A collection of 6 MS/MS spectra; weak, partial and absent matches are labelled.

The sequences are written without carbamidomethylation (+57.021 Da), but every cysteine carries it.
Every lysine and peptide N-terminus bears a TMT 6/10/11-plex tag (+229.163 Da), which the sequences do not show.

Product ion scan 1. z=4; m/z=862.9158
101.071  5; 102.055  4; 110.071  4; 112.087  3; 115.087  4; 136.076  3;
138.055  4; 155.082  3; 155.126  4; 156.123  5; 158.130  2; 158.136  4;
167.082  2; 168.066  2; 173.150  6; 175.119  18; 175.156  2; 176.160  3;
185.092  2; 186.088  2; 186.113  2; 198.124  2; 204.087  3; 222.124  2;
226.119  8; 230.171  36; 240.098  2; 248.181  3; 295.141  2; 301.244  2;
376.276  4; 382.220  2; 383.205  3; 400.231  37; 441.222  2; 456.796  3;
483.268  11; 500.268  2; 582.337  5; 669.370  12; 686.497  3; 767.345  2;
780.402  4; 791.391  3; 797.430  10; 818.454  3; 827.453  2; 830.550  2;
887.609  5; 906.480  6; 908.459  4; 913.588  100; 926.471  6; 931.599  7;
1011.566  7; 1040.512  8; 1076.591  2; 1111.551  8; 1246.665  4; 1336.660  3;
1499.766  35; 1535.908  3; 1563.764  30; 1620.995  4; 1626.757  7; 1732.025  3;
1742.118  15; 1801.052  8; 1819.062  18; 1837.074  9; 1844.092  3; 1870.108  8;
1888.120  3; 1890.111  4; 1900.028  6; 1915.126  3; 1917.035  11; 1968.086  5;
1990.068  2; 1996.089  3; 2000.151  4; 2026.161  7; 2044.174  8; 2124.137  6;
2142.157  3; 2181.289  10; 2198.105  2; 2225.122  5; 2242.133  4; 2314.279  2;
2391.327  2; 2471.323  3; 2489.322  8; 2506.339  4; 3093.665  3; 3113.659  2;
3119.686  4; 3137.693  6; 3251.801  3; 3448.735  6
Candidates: {"VKSGT[Phospho]PPRQGSITS[Phospho]PQANEQSVT[Phospho]PQR": 0.45, "VKSGTPPRQGS[Phospho]ITS[Phospho]PQANEQSVT[Phospho]PQR": 0.30, "VKSGTPPRQGSIT[Phospho]S[Phospho]PQANEQSVT[Phospho]PQR": 0.10, "VKSGT[Phospho]PPRQGSIT[Phospho]SPQANEQSVT[Phospho]PQR": 0.05}
Labelled peaks for the first candidate: 101.071 [immonium Q], 102.055 [immonium E], 112.087 [immonium R-NH3], 175.119 [y1], 230.171 [tag ion], 301.244 [a1], 382.220 [y3-H2O], 383.205 [y3-NH3], 400.231 [y3], 483.268 [y4-H3PO4], 582.337 [y5-H3PO4], 669.370 [y6-H3PO4], 686.497 [b2], 767.345 [y6], 797.430 [y7-H3PO4], 830.550 [b4], 913.588 [b5-H3PO4], 926.471 [y8-H3PO4], 1011.566 [b5], 1040.512 [y9-H3PO4], 1111.551 [y10-H3PO4], 1336.660 [y12-H3PO4], 1535.908 [b11-H3PO4], 1917.035 [b14-H3PO4], 2142.157 [b16-H3PO4]

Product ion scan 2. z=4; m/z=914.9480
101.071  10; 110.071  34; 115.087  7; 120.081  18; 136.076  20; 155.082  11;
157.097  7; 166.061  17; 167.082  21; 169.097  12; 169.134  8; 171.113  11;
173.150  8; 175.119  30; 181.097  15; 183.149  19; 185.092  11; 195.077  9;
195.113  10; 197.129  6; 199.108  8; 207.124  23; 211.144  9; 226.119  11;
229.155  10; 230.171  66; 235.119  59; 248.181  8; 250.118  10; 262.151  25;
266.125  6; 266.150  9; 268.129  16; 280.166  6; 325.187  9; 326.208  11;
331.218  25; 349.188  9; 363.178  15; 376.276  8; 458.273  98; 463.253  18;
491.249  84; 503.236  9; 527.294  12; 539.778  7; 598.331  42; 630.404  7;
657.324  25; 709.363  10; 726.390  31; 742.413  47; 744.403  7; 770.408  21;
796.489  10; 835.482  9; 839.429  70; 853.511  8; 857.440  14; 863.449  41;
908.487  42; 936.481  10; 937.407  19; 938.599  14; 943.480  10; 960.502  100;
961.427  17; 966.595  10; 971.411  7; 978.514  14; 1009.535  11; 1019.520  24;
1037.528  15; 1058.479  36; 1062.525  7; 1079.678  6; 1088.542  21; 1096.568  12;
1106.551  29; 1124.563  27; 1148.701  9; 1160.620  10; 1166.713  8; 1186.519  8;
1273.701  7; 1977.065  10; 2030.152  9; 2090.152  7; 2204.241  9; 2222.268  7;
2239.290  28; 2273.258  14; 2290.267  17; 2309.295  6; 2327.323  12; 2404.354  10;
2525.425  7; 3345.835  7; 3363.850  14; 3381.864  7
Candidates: {"TCPS[Phospho]LSPTS[Phospho]PLNNKGILSLPHQAS[Phospho]PVSR": 0.70, "TCPSLS[Phospho]PTS[Phospho]PLNNKGILSLPHQAS[Phospho]PVSR": 0.15, "TCPS[Phospho]LSPT[Phospho]SPLNNKGILSLPHQAS[Phospho]PVSR": 0.05, "TCPS[Phospho]LS[Phospho]PTSPLNNKGILSLPHQAS[Phospho]PVSR": 0.05}
Labelled peaks for the first candidate: 101.071 [immonium Q], 110.071 [immonium H], 175.119 [y1], 230.171 [tag ion], 262.151 [y2], 325.187 [PLN internal], 331.218 [b1], 363.178 [PHQ internal], 458.273 [y4], 463.253 [a2], 491.249 [b2], 527.294 [y5-H3PO4], 598.331 [y6-H3PO4], 657.324 [b4-H3PO4], 726.390 [y7-H3PO4], 770.408 [b5-H3PO4], 796.489 [PLNNK internal], 853.511 [PLNNKG internal], 857.440 [b6-H3PO4], 863.449 [y8-H3PO4], 937.407 [b6-H2O], 960.502 [y9-H3PO4], 961.427 [y8], 1058.479 [y9], 1160.620 [y11-H3PO4], 1273.701 [y12-H3PO4], 2239.290 [y19-H3PO4]

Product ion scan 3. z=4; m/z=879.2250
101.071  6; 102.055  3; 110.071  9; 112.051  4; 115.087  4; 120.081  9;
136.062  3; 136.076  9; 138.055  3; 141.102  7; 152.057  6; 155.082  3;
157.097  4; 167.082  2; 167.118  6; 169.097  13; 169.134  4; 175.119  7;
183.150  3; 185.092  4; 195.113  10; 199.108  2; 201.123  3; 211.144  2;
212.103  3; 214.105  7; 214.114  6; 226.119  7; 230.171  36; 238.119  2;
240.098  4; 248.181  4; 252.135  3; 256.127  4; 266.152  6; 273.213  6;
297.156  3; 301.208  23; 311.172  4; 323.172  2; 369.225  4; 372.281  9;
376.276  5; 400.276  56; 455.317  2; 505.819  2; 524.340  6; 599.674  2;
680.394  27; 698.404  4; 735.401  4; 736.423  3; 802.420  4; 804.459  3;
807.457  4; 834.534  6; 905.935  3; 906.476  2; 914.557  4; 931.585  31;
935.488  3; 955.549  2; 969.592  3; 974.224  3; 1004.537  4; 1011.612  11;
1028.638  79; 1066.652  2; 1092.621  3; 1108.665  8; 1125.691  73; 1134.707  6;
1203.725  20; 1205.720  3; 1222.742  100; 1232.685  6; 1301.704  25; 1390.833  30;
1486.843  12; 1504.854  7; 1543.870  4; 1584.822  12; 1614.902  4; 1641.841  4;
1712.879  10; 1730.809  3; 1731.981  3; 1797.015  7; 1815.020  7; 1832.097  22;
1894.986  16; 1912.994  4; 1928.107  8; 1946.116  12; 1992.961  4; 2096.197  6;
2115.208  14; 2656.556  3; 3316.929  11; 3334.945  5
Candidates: {"AVPGGS[Phospho]PKS[Phospho]PAN[Deamidated]GAVTLPAPPPPPVLRPPR": 0.90}
Labelled peaks: 141.102 [PA-CO internal], 155.082 [PG internal], 167.118 [PP-CO internal], 169.097 [PA internal], 175.119 [y1], 183.150 [LP-CO internal], 195.113 [PP internal], 201.123 [VT internal], 211.144 [LP internal], 212.103 [PGG internal], 230.171 [tag ion], 266.152 [PAP internal], 273.213 [a1], 301.208 [b1], 311.172 [VPGG internal], 369.225 [y3], 372.281 [a2], 400.276 [b2], 455.317 [PK internal], 680.394 [b6-H3PO4], 735.401 [b11-H3PO4²⁺], 834.534 [y7], 905.935 [b14²⁺], 906.476 [b15-H3PO4²⁺], 914.557 [y8-NH3], 931.585 [y8], 1011.612 [y9-NH3], 1028.638 [y9], 1092.621 [y22-H3PO4²⁺], 1108.665 [y10-NH3], 1125.691 [y10], 1134.707 [b8-H3PO4], 1205.720 [y11-NH3], 1222.742 [y11], 1232.685 [b8], 1301.704 [b9-H3PO4], 1390.833 [y13], 1584.822 [b12-H3PO4], 1641.841 [b13-H3PO4], 1712.879 [b14-H3PO4], 1832.097 [y18], 1912.994 [b16-H3PO4], 1992.961 [b16-H2O], 2115.208 [y21]

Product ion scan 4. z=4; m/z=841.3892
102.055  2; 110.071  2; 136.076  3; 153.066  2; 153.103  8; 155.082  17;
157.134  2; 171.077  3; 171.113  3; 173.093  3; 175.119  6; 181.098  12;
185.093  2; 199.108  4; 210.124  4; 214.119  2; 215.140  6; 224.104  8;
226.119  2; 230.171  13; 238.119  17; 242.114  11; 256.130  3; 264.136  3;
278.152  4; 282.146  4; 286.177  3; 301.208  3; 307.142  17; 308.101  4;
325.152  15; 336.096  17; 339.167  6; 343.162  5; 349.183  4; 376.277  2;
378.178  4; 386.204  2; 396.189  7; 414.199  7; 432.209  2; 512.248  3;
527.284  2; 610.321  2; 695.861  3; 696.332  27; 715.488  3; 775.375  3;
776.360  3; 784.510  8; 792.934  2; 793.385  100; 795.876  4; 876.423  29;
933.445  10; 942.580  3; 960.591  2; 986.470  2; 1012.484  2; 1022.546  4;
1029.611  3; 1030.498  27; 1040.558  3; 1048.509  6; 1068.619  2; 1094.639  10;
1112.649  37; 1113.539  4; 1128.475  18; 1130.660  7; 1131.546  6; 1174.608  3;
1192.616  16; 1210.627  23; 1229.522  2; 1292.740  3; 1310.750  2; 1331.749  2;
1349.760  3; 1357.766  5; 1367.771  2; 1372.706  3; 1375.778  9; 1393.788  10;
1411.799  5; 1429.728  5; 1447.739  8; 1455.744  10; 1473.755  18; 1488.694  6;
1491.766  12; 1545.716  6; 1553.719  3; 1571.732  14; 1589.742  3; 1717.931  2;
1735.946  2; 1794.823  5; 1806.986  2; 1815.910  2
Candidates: {"AGKSGTS[Phospho]T[Phospho]PTTPGSTAITPGT[Phospho]PPSYSSR": 0.25, "AGKSGTS[Phospho]TPTT[Phospho]PGSTAITPGT[Phospho]PPSYSSR": 0.15, "AGKS[Phospho]GTS[Phospho]TPTTPGSTAITPGT[Phospho]PPSYSSR": 0.10, "AGKSGT[Phospho]STPTT[Phospho]PGSTAITPGT[Phospho]PPSYSSR": 0.10}
Labelled peaks for the first candidate: 136.076 [immonium Y], 175.119 [y1], 224.104 [PGS-H2O internal], 230.171 [tag ion], 238.119 [TPG-H2O internal], 242.114 [PGS internal], 256.130 [TPG internal], 264.136 [PPS-H2O internal], 282.146 [PPS internal], 286.177 [TAI internal], 301.208 [b1], 336.096 [PGT[Phospho] internal], 343.162 [TPGS internal], 349.183 [y3], 414.199 [PGSTA internal], 512.248 [y4], 527.284 [PGSTAI internal], 696.332 [y6], 715.488 [b3], 775.375 [y7-H2O], 776.360 [y7-NH3], 784.510 [b4-H2O], 793.385 [y7], 876.423 [y8-H3PO4], 933.445 [y9-H3PO4], 942.580 [b6-H2O], 960.591 [b6], 1029.611 [b7-H3PO4], 1030.498 [y10-H3PO4], 1128.475 [y10], 1131.546 [y11-H3PO4], 1210.627 [b8-H3PO4], 1229.522 [y11], 1488.694 [b10-H2O], 1589.742 [b11-H2O]

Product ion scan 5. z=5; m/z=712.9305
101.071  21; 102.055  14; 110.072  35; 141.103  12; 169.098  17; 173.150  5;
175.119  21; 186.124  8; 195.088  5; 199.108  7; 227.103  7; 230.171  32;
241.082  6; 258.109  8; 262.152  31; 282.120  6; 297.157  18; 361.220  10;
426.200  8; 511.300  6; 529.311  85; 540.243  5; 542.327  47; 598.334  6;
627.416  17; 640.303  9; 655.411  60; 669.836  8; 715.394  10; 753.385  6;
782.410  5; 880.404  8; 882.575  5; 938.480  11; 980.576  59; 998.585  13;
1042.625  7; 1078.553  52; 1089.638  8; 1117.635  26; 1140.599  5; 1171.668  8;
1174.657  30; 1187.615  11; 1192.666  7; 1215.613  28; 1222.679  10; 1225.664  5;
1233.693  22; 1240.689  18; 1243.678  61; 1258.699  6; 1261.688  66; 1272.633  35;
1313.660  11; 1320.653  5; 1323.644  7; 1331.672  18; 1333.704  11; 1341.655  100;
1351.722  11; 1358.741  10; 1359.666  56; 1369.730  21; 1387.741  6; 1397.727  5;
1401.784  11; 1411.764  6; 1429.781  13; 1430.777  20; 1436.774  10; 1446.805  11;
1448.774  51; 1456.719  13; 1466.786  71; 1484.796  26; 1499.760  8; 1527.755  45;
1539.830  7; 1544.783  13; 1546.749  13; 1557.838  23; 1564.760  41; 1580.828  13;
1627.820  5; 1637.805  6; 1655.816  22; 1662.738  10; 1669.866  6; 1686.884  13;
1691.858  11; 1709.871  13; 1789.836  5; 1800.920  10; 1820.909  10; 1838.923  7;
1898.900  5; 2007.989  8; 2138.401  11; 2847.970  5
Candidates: {"RSS[Phospho]LPLDHGSPAQENPES[Phospho]EKSS[Phospho]PAVSR": 0.55, "RS[Phospho]SLPLDHGSPAQENPES[Phospho]EKSS[Phospho]PAVSR": 0.40}
Labelled peaks for the first candidate: 101.071 [immonium Q], 102.055 [immonium E], 110.072 [immonium H], 141.103 [PA-CO internal], 169.098 [PA internal], 175.119 [y1], 195.088 [HG internal], 199.108 [PE-CO internal], 227.103 [PE internal], 230.171 [tag ion], 258.109 [QE internal], 262.152 [y2], 282.120 [HGS internal], 297.157 [PAQ internal], 361.220 [y3], 426.200 [PAQE internal], 511.300 [y5-H2O], 529.311 [y5], 540.243 [PAQEN internal], 542.327 [b3-H3PO4], 598.334 [y6-H3PO4], 640.303 [b3], 655.411 [b4-H3PO4], 669.836 [y10-H3PO4²⁺], 715.394 [b12-H3PO4²⁺], 753.385 [b4], 880.404 [PES[Phospho]EK internal], 980.576 [b7-H3PO4], 1042.625 [y8-H3PO4], 1078.553 [b7], 1117.635 [b8-H3PO4], 1140.599 [y8], 1171.668 [y9-H3PO4], 1174.657 [b9-H3PO4], 1187.615 [a8], 1215.613 [b8], 1261.688 [b10-H3PO4], 1272.633 [b9], 1331.672 [a10], 1341.655 [b10-H2O], 1358.741 [b11-H3PO4], 1359.666 [b10], 1429.781 [b12-H3PO4], 1430.777 [b12-H3PO4+i], 1456.719 [b11], 1499.760 [a12], 1527.755 [b12], 1557.838 [b13-H3PO4], 1564.760 [y12-H3PO4], 1627.820 [a13], 1637.805 [b13-H2O], 1655.816 [b13], 1662.738 [y12], 1686.884 [b14-H3PO4], 1800.920 [b15-H3PO4], 1898.900 [b15]

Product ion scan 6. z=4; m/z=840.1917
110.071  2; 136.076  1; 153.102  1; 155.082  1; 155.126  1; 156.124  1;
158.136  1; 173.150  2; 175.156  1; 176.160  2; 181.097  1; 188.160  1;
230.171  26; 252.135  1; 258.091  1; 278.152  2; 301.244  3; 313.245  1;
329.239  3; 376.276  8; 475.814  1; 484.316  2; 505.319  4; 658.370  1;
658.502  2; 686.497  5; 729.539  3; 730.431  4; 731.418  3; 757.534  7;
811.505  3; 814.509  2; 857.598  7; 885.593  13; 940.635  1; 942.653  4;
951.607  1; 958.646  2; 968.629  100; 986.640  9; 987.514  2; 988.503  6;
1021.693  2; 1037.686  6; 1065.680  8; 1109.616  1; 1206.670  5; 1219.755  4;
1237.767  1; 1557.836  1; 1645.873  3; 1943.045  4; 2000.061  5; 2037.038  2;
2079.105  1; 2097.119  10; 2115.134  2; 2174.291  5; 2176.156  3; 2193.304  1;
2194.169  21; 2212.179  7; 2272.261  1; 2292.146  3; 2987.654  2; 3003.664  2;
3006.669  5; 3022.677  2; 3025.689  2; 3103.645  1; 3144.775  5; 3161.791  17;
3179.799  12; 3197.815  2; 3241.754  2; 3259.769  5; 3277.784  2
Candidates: {"VKAQTPPGPS[Phospho]LSGSKS[Phospho]PCPQEK selected as M+1": 0.35, "VKAQTPPGPSLS[Phospho]GSKS[Phospho]PCPQEK selected as M+1": 0.30, "VKAQTPPGPS[Phospho]LSGS[Phospho]KSPCPQEK selected as M+1": 0.10, "VKAQTPPGPSLSGS[Phospho]KS[Phospho]PCPQEK selected as M+1": 0.10}
Labelled peaks for the first candidate: 155.082 [PG internal], 230.171 [tag ion], 252.135 [PPG internal], 258.091 [PC internal], 301.244 [a1], 329.239 [b1], 376.276 [y1], 505.319 [y2], 658.502 [a2], 686.497 [b2], 729.539 [a3], 730.431 [y4], 757.534 [b3], 857.598 [a4], 885.593 [b4], 958.646 [a5], 968.629 [b5-H2O], 986.640 [b5], 987.514 [y6], 1065.680 [b6-H2O], 1219.755 [b8-H2O], 1237.767 [b8], 1557.836 [y10-H3PO4], 2272.261 [b16-H3PO4]

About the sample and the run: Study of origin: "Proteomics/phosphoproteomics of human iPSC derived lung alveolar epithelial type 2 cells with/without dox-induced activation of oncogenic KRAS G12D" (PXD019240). The specimen is from Homo sapiens. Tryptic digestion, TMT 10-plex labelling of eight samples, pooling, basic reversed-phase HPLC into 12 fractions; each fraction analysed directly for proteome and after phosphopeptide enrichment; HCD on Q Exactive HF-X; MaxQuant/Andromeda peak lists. Enzyme used for proteolysis: trypsin. The peptides were measured on Q Exactive HF-X. Peaks come from MaxQuant's processed lists, in which most multiply charged fragments are given as 1+.